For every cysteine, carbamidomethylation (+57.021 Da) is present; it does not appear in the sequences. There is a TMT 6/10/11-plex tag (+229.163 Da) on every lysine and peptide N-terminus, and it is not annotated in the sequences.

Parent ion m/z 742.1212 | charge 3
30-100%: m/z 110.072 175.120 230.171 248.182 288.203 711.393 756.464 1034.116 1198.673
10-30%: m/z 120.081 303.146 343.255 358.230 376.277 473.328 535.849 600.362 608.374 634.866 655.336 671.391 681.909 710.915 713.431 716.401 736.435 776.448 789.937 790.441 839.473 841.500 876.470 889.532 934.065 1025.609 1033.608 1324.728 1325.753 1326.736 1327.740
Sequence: QLEALGLAEKPQLVTR
Estimated confidence: 99%
Other possibilities: none close
Calculated monoisotopic mass: 2223.3356 Da; Source protein: Synaptojanin-1 (Synj1, Q62910); Location: 405-420; Observed mass: 2223.342 Da; Order not shown by the fragments: L2-E3, L5-G6, L7-E9, P11-T15
Peak assignments: y1 175.12; tag ion 230.17; b1 358.23; y7^2 535.85; b3 600.36; b4 671.39; y6 713.43; b10^2 756.46; b6 841.50; y15^2 934.07

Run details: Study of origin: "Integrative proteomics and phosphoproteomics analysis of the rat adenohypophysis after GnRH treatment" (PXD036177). Species of origin: Rattus norvegicus. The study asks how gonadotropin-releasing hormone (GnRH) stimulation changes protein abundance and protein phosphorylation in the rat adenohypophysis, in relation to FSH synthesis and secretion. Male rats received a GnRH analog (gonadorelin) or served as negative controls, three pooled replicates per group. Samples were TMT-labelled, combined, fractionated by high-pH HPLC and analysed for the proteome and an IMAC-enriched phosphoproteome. Conditions of this sample: material: adenohypophysis; multiplexed conditions: negative control and GnRH (gonadorelin) treated. The proteins were cleaved with trypsin. The measurements used Q Exactive HF as the mass spectrometer and HCD for fragmentation.